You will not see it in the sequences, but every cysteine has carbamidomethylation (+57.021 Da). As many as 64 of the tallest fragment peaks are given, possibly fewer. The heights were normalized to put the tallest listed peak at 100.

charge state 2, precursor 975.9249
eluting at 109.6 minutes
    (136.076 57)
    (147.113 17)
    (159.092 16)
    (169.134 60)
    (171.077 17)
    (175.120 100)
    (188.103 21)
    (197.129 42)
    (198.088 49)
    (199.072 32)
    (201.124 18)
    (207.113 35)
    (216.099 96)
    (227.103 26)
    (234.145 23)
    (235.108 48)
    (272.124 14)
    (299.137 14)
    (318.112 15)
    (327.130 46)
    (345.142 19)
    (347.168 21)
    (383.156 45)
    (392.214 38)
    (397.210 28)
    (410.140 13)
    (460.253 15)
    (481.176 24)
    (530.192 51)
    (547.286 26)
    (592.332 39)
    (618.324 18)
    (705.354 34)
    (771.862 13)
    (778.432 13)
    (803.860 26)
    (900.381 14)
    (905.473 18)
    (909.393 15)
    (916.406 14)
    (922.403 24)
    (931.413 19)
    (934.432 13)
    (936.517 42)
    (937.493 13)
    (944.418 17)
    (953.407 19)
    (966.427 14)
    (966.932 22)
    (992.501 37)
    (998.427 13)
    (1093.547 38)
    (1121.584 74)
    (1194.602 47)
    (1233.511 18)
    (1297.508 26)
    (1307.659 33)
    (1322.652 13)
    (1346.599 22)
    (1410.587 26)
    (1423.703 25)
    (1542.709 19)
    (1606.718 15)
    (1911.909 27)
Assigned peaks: [(147.113, "y1"), (234.145, "y2"), (397.210, "y3"), (998.427, "y8"), (1297.508, "y11"), (1410.587, "y12"), (1606.718, "y14"), (803.860, "y14 2+"), (216.099, "b2"), (345.142, "b3"), (934.432, "y8-CH4SO"), (1233.511, "y11-CH4SO"), (1346.599, "y12-CH4SO"), (1542.709, "y14-CH4SO"), (771.862, "y14-CH4SO 2+"), (198.088, "b2-H2O"), (199.072, "b2-NH3"), (327.130, "b3-H2O"), (188.103, "a2"), (136.076, "Y immonium")]
Proposed peptide: NTEPVLD[-18.0106]SDGSYFM[+15.9949]YSK 0.30 or NTEPVLDSD[-18.0106]GSYFM[+15.9949]YSK 0.30 or NTEPVLDS[-18.0106]DGSYFM[+15.9949]YSK 0.25

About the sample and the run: The sample was digested using trypsin. Fragmentation was carried out by HCD, with Q Exactive HF as the instrument.